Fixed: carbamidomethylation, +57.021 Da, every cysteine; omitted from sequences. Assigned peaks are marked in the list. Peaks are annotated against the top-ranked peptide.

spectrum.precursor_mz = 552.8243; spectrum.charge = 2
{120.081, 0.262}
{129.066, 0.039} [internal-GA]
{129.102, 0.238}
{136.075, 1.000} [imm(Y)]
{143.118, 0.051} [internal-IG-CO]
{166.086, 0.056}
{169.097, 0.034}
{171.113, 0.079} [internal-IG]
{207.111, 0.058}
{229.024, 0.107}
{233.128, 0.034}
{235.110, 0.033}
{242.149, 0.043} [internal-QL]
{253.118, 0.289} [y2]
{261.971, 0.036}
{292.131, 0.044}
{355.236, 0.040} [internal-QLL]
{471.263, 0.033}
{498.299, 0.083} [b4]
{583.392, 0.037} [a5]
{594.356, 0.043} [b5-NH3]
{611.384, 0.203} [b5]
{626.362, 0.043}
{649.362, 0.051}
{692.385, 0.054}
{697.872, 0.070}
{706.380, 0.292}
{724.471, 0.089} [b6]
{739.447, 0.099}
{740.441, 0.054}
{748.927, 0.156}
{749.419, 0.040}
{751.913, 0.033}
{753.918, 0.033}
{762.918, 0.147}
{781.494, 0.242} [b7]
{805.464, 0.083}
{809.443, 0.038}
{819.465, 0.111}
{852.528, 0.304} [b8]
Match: KQQLLIGAYA
Certainty: 99%
Elemental formula: C51H85N13O14
Calculated mass: 1103.6339 Da
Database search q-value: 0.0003
Protein match: T-complex protein 1 subunit eta (CCT7, Q99832)
Measured neutral mass: 1103.634 Da

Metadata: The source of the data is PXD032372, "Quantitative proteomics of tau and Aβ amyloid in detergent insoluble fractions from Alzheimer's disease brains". This sample is of Homo sapiens origin. The digestion used Lys-N. Instrument and fragmentation method: Orbitrap Eclipse, HCD.